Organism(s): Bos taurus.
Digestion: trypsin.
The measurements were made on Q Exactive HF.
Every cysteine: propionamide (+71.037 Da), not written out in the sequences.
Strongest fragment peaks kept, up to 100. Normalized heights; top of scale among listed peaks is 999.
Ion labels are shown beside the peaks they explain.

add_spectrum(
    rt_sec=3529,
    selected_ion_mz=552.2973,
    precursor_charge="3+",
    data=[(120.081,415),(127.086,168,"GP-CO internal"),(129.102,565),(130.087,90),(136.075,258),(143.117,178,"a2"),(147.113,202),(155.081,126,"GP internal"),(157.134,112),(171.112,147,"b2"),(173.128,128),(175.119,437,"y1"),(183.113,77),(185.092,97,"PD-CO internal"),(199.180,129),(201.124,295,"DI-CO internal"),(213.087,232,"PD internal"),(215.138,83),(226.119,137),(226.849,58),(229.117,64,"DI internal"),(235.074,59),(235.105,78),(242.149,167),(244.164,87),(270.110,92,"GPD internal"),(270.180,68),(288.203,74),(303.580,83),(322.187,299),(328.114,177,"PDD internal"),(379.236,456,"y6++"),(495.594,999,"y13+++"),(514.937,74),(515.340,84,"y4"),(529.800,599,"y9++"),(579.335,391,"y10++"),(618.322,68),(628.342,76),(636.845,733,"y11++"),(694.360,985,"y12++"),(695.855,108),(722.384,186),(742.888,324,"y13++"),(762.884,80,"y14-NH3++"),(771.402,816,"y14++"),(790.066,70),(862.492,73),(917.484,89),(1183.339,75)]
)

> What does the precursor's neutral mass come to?
That works out to 1653.870 Da: (m/z − 1.00728) × 3.

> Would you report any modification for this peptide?
Negative.

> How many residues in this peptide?
It contains 15 residues.

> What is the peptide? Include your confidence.
LGPDDVSVDIEAIRR
Conf.: 99%
Competing matches: none close